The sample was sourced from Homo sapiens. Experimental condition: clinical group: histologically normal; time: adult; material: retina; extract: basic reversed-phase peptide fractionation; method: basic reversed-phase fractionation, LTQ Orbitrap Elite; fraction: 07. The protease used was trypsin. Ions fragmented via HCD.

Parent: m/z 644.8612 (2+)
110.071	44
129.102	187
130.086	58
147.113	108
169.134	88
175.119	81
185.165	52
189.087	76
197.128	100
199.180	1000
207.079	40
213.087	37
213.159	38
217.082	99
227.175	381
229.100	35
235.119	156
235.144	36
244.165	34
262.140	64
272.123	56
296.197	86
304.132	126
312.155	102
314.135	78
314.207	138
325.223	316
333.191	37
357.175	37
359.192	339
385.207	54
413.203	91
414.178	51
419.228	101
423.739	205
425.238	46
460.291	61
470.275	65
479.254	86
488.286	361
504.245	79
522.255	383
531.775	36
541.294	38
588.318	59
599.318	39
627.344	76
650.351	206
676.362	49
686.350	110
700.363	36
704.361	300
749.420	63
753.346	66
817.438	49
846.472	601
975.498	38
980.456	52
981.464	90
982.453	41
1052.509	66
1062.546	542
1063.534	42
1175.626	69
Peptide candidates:
#1 IISEPVKYPDK (0.99)
PTMs: none
Chemical formula: C60H97N13O18
Calculated monoisotopic mass: 1287.7075 Da
Precursor mass error: +0.3 ppm
Taxon: Homo sapiens
Measured neutral mass: 1287.708 Da
Order taken from the database: none
Marked peaks:
147.11 y_1
262.14 y_2
359.19 y_3
522.26 y_4
650.35 y_5
749.42 y_6
846.47 y_7
423.74 y_7^2+
1062.55 y_9
531.78 y_9^2+
1175.63 y_10
588.32 y_10^2+
227.18 b_2
314.21 b_3
129.10 y_1-H2O
130.09 y_1-NH3
504.25 y_4-H2O
479.25 y_8-H2O^2+
296.20 b_3-H2O
425.24 b_4-H2O
199.18 a_2
169.13 int(PV-CO)
189.09 int(SE-CO)
197.13 int(PV)
213.09 int(PD)
217.08 int(SE)
314.14 int(SEP)
325.22 int(PVK)
413.20 int(SEPV)
488.29 int(PVKY)
700.36 int(PVKYPD)